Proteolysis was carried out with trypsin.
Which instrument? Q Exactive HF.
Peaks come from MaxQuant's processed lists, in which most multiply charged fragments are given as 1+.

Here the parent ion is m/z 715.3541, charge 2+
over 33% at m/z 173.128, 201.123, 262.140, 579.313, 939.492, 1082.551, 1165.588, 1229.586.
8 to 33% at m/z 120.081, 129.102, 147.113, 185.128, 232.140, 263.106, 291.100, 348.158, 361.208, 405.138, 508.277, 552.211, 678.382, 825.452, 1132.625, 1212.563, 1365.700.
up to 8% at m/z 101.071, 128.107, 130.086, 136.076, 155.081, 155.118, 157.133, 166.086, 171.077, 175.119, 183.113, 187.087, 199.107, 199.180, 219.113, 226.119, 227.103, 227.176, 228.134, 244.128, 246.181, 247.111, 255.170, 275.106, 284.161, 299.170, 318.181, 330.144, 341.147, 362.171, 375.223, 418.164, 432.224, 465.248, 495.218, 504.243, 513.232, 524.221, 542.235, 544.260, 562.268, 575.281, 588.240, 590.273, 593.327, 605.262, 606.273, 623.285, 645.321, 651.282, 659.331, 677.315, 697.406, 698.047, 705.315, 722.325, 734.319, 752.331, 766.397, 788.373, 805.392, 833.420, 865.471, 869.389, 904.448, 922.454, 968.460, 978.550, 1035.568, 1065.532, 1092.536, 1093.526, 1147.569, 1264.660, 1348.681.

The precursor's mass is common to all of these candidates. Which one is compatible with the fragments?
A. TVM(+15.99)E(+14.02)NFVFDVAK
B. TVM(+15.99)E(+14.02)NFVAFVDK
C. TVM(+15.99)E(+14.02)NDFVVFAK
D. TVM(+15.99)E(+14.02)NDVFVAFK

(B)

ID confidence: high, 90%
Explained peaks: immonium F (120.081), y1-H2O (129.102), y1-NH3 (130.086), y1 (147.113), a2 (173.128), b2-H2O (183.113), b2 (201.123), internal AF (219.113), y2-H2O (244.128), internal VM(+15.99) (247.111), y2 (262.140), internal M(+15.99)E(+14.02)-CO (263.106), b3-CH4SO (284.161), internal M(+15.99)E(+14.02) (291.100), internal FVA (318.181), b3-H2O (330.144), b3 (348.158), y3 (361.208), internal FVD (362.171), internal NFVA (432.224), internal FVAF (465.248), internal E(+14.02)NFV (504.243), y4 (508.277), internal M(+15.99)E(+14.02)NF (552.211), y5 (579.313), b5 (605.262), y6 (678.382), b6-H2O (734.319), b6 (752.331), y7 (825.452), y8 (939.492), y9-NH3 (1065.532), y9 (1082.551), y10-CH4SO (1165.588), y10-NH3 (1212.563), y10 (1229.586), y11-CH4SO (1264.660)